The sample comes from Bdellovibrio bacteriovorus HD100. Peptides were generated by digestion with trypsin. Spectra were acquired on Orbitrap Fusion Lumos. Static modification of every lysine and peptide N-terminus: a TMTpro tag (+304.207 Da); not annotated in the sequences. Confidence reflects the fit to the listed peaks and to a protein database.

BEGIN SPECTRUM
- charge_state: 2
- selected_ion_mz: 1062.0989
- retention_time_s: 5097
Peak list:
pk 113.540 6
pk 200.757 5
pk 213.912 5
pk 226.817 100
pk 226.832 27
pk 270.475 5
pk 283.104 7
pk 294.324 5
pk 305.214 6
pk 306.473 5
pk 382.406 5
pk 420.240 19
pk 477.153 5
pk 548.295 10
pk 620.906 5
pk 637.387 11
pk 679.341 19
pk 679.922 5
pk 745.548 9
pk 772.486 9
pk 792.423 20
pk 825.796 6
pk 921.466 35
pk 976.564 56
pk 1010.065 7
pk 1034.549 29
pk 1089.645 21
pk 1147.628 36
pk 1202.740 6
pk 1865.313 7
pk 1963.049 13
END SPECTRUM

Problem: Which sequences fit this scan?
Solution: DQMIEILPLEKGE, 99%

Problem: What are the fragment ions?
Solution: {"whole tag": 305.214, "b(1)": 420.240, "b(2)": 548.295, "y(3)": 637.387, "b(3)": 679.341, "PLEK internal": 772.486, "b(4)": 792.423, "b(5)": 921.466, "y(6)": 976.564, "b(6)": 1034.549, "y(7)": 1089.645, "b(7)": 1147.628, "y(8)": 1202.740}

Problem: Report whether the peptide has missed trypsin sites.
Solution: Yes, 1: after K11.

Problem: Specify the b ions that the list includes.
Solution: b1, b2, b3, b4, b5, b6 and b7.

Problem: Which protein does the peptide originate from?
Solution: Lipoprotein (Bd1261, Q6MNJ2), residues 154 to 166.